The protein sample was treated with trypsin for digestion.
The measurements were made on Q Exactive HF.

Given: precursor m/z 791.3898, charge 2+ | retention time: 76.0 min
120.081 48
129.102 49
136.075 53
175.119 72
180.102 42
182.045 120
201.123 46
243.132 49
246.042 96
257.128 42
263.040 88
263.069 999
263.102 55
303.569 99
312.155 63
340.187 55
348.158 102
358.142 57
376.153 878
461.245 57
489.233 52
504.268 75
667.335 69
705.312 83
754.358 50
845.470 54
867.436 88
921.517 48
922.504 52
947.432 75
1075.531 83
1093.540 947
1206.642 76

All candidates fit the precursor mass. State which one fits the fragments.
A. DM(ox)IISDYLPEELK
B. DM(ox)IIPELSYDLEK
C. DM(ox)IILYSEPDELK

B

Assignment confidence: 99%
Ion assignments: 504.268 [y4]; 667.335 [y5]; 754.358 [y6]; 867.436 [y7]; 1093.540 [y9]; 1206.642 [y10]; 263.069 [b2]; 376.153 [b3]; 489.233 [b4]; 129.102 [y1-H2O]; 1075.531 [y9-H2O]; 312.155 [b3-CH4SO]; 358.142 [b3-H2O]; 348.158 [a3]; 461.245 [a4]; 201.123 [internal LS]; 243.132 [internal EL]; 340.187 [internal IPE]; 705.312 [internal PELSYD]; 136.075 [imm Y]